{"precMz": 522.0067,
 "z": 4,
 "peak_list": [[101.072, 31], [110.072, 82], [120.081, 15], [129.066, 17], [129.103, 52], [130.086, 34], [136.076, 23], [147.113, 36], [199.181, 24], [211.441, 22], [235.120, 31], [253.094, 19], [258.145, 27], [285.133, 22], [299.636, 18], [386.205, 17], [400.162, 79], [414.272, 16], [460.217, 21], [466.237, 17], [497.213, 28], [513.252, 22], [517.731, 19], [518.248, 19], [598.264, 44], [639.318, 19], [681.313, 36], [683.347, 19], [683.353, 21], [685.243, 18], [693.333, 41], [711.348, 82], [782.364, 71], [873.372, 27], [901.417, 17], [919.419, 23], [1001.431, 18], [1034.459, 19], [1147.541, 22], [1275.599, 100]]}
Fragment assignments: y1 +K 147.113, y6 782.364, y7 +H 919.419, y7 2+ 460.217, y8 +D 1034.459, y8 2+ 517.731, y9 +I 1147.541, y11 +GA 1275.599, b5 598.264, b5 2+ 299.636, b6 +L 711.348, y1-H2O 129.103, y1-NH3 130.086, y2-NH3 258.145, y3-NH3 386.205, y7-H2O 901.417, b6-H2O 693.333, a6 683.353, GA internal 129.066, PH internal 235.120, DH internal 253.094, HF internal 285.133, HFD internal 400.162, PHFD internal 497.213, imm(Q) 101.072, imm(H) 110.072, imm(F) 120.081, imm(Y) 136.076
Proposed sequence: TPHFDLVGAIDHTYDQQK
Match confidence: near certain, 99%
Modified residues: none | Molecular formula: C93H137N25O30 | Precursor error: +0.7 ppm | Matched intensity: 80% | Bond coverage: 8 of 17 | Precursor neutral mass: 2083.998 Da

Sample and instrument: The sample comes from Bacillus subtilis subsp. subtilis str. 168. Sample details: strain: 168. Protease for the digest: trypsin. Data were collected on Q Exactive.